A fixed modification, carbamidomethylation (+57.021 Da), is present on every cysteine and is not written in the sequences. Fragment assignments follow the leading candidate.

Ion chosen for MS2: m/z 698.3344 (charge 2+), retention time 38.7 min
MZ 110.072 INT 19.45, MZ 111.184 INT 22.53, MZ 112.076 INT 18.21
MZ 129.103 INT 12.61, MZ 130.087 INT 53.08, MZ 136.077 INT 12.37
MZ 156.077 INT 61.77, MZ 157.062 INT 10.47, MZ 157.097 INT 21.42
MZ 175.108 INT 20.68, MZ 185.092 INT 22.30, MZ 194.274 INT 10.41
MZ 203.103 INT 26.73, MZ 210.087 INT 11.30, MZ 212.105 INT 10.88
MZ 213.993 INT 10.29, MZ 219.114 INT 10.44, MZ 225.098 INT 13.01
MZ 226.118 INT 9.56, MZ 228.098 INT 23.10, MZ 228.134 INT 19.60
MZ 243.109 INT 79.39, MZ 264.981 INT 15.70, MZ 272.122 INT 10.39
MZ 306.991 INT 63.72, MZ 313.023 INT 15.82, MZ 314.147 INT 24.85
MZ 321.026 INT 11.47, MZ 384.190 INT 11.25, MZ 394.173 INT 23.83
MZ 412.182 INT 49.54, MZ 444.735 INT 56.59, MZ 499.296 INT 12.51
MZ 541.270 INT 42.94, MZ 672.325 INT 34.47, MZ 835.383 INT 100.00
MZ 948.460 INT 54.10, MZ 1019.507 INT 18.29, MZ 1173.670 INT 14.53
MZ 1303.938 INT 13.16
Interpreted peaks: 110.072: imm. H, 136.077: imm. Y, 156.077: y1, 175.108: a2, 185.092: b2-H2O, 203.103: b2, 225.098: y2-H2O, 228.134: internal NL, 243.109: y2, 272.122: b3-H2O, 314.147: y3, 541.270: y5, 672.325: y6, 835.383: y7, 948.460: y8, 1019.507: y9
What it could be:
1. TTSSAIYMNLASH 99%
Molecular formula: C59H94N16O21S
Monoisotopic mass: 1394.6500 Da
Error: +3.0 ppm
Bond coverage: 9 of 12
Species: Homo sapiens
Neutral mass: 1394.654 Da

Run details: Sample organism: Homo sapiens. Tandem mass spectra were obtained by HCD.